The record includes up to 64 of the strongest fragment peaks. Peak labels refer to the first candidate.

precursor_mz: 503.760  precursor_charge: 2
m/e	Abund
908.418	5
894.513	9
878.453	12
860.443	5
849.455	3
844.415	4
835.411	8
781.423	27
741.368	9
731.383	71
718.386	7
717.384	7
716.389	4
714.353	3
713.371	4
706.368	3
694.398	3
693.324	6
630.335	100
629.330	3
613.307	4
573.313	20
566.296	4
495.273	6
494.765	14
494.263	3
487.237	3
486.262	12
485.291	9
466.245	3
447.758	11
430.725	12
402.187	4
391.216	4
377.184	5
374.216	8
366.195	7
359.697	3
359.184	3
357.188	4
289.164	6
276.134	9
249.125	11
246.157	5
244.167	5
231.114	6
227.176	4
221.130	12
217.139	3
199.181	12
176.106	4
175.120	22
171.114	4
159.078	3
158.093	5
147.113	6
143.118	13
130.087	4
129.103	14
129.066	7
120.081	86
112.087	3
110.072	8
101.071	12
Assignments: 175.120 y1 | 246.157 y2 | 374.216 y3 | 573.313 y5 | 630.335 y6 | 731.383 y7 | 366.195 y7(2+) | 878.453 y8 | 129.066 b2 | 276.134 b3 | 377.184 b4 | 158.093 y1-NH3 | 357.188 y3-NH3 | 613.307 y6-NH3 | 713.371 y7-H2O | 714.353 y7-NH3 | 860.443 y8-H2O | 430.725 y8-H2O(2+) | 466.245 y9-H2O(2+) | 487.237 b6-H2O | 101.071 a2 | 159.078 int. TG | 221.130 int. FT-CO | 231.114 int. FT-H2O | 249.125 int. FT | 112.087 imm(R-NH3) | 120.081 imm(F)
Best hit: GAFTGAQQAR
ID confidence: near certain, 99%
PTMs: none; Molecular formula: C42H67N15O14; Monoisotopic mass: 1005.4992 Da; Matched intensity: 63%; Bond coverage: 7 of 9; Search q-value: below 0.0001; Source protein: Sigma-54 dependent transcriptional regulator/response regulator (DVU_0118, Q72FU5); Residues: 215-224; Protein's organism: Nitratidesulfovibrio vulgaris; Observed mass: 1005.505 Da

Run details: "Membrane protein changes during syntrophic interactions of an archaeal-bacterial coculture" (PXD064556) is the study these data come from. Species listed for the study: Nitratidesulfovibrio vulgaris str. Hildenborough and Methanococcus maripaludis S2. Sample details: material: whole cells; medium: CCMA medium, anaerobic, 37 °C; time: stationary phase. The protein sample was treated with trypsin for digestion. MS/MS on Orbitrap Exploris 480, fragmentation by HCD.